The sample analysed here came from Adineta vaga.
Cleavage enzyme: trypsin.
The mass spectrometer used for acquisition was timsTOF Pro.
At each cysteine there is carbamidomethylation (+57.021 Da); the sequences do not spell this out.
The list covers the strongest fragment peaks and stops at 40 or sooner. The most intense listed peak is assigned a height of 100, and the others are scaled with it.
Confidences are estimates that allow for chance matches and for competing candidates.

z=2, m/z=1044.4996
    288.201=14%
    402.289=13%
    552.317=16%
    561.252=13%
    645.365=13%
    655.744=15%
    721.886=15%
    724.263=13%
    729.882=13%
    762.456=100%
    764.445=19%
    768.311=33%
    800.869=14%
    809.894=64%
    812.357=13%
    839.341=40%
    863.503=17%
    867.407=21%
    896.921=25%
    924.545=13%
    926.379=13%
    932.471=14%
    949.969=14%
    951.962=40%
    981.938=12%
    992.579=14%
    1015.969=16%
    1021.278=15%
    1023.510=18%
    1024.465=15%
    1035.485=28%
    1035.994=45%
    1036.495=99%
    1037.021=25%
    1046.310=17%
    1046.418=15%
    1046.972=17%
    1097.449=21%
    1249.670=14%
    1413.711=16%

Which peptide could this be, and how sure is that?
ANIGDCHASGNQTPLTYIR
Est. probability: 99%

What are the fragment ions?
288.201: y2, 552.317: y4, 762.456: y6, 863.503: y7, 1249.670: y11, 951.962: y17^2+, 768.311: b7, 839.341: b8, 926.379: b9, 1097.449: b11, 1035.485: precursor-18^2+, 1035.994: precursor-17^2+, 1036.495: precursor-17^2+ isotope

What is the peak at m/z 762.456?
It is y6 at m/z 762.456: the last 6 residues (PLTYIR), charge 1+.